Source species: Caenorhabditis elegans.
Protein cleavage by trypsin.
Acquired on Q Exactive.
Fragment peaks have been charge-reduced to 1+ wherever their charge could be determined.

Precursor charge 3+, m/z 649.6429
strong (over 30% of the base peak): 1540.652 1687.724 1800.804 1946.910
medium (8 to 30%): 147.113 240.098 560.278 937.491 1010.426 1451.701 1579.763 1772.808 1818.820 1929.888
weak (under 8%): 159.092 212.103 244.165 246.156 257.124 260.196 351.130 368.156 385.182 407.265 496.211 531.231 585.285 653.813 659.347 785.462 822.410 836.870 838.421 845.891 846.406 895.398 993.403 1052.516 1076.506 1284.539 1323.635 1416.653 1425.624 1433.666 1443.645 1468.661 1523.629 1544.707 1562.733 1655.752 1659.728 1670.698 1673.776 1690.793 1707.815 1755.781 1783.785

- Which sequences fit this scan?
  1) [Gln->pyro-Glu]-QQQQQRDDVC[Carbamidomethyl]RDFLK | 0.99

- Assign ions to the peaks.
  y1 at 147.113, a2 at 212.103, b2 at 240.098, QQ internal at 257.124, y2 at 260.196, b3-NH3 at 351.130, b3 at 368.156, QQQ internal at 385.182, y3 at 407.265, b4 at 496.211, DVC[Carbamidomethyl]R internal at 531.231, y10-NH3++ at 653.813, y6 at 838.421, y13-NH3++ at 845.891, b7 at 895.398, y7 at 937.491, b8-NH3 at 993.403, b8 at 1010.426, y8 at 1052.516, y10 at 1323.635, b11 at 1425.624, y11 at 1451.701, b12-NH3 at 1523.629, b12 at 1540.652, y12-NH3 at 1562.733, y12 at 1579.763, a13 at 1659.728, b13-NH3 at 1670.698, b13 at 1687.724, y13-NH3 at 1690.793, y13 at 1707.815, a14 at 1772.808, b14-NH3 at 1783.785, b14 at 1800.804, precursor at 1946.910

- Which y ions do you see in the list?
  y1, y2, y3, y6, y7, y8, y10, y11, y12 and y13.